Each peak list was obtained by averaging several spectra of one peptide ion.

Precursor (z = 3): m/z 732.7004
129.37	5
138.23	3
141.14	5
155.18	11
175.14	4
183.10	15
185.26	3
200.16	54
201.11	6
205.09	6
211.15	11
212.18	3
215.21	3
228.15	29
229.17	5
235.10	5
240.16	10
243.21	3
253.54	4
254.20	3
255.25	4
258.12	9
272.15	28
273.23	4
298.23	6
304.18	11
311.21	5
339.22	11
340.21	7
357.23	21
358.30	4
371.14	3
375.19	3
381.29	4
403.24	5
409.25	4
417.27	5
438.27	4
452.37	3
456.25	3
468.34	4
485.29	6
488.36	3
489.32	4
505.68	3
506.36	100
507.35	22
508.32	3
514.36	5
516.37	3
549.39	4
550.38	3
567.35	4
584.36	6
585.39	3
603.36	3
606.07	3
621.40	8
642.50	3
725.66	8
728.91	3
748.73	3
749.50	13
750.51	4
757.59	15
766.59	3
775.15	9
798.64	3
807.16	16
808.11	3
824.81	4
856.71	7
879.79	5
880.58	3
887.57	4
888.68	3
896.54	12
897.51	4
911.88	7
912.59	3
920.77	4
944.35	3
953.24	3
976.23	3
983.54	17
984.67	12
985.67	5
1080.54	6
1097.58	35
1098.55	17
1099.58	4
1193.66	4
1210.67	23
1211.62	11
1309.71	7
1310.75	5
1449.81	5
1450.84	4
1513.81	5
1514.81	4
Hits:
1. NLEQVVGM[Oxidation]VLNSFQDPHPR (prob. 0.99)
Mods: oxidation on M8 | Elemental formula: C95H150N28O30S | Calculated mass: 2195.0793 Da | Explained intensity: 66%
Fragment matches: 175.14 -> y1 | 200.16 -> a2 | 211.15 -> b2-NH3 | 228.15 -> b2 | 255.25 -> y2-NH3 | 272.15 -> y2 | 311.21 -> y5++ | 339.22 -> b3-H2O | 357.23 -> b3 | 358.30 -> b3 isotope | 409.25 -> y3 | 485.29 -> b4 | 488.36 -> y4-H2O | 489.32 -> y4-NH3 | 506.36 -> y4 | 507.35 -> y4 isotope | 549.39 -> y9++ | 567.35 -> b5-NH3 | 584.36 -> b5 | 585.39 -> b5 isotope | 603.36 -> y5-H2O | 606.07 -> y10++ | 621.40 -> y5 | 728.91 -> y12++ | 749.50 -> y6 | 750.51 -> y6 isotope | 757.59 -> y13++ | 807.16 -> y14++ | 887.57 -> b8 | 896.54 -> y7 | 897.51 -> y7 isotope | 983.54 -> y8 | 984.67 -> y8 isotope | 1097.58 -> y9 | 1098.55 -> y9 isotope | 1193.66 -> y10-NH3 | 1210.67 -> y10 | 1211.62 -> y10 isotope | 1309.71 -> y11 | 1310.75 -> y11 isotope | 1513.81 -> y13 | 1514.81 -> y13 isotope

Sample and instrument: The sample is from Zea mays. Spectra were acquired by HCD fragmentation. The fragment scans are low resolution (about ±0.5 m/z).